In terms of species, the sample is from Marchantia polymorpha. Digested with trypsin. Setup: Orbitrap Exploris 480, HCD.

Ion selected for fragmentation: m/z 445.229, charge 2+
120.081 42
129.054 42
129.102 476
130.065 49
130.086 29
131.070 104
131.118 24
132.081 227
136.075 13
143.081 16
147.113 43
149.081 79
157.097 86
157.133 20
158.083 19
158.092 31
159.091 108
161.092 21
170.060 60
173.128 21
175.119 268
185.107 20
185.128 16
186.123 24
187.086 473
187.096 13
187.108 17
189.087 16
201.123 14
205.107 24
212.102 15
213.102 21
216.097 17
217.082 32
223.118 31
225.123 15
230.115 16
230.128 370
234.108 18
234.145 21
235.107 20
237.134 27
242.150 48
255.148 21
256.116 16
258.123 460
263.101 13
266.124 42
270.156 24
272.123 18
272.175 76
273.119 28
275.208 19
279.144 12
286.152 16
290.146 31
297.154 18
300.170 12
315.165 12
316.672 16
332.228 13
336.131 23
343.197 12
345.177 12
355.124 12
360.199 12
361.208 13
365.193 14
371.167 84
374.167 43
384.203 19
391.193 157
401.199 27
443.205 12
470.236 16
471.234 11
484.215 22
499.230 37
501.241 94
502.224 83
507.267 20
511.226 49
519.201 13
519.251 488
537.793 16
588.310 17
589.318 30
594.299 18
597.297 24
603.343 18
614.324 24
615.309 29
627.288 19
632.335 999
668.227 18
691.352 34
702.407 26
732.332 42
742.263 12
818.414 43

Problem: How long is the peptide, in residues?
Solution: Length: 7 residues.

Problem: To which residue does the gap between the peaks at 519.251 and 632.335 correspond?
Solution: It works out to 113.084, which fits leucine or isoleucine (L/I) (residue mass 113.084).

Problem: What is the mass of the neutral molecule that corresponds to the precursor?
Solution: 888.443 Da [(m/z − 1.00728) × 2].

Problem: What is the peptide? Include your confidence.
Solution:
1. AWIQTDR	confident

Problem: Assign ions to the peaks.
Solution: 175.12 is y1; 290.15 is y2; 391.19 is y3; 519.25 is y4; 632.34 is y5; 316.67 is y5^2+; 818.41 is y6; 258.12 is b2; 158.09 is y1-NH3; 273.12 is y2-NH3; 374.17 is y3-NH3; 501.24 is y4-H2O; 502.22 is y4-NH3; 614.32 is y5-H2O; 615.31 is y5-NH3; 401.20 is y6-NH3^2+; 230.13 is a2; 189.09 is int TD-CO; 212.10 is int QT-H2O; 217.08 is int TD; 230.12 is int QT; 242.15 is int IQ; 272.18 is int WI-CO; 300.17 is int WI; 343.20 is int IQT; 159.09 is immonium W

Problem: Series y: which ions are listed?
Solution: y1, y2, y3, y4, y5 and y6.

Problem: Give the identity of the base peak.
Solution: You are looking at y5 at m/z 632.335, which corresponds to the last 5 residues (IQTDR), charge 1+.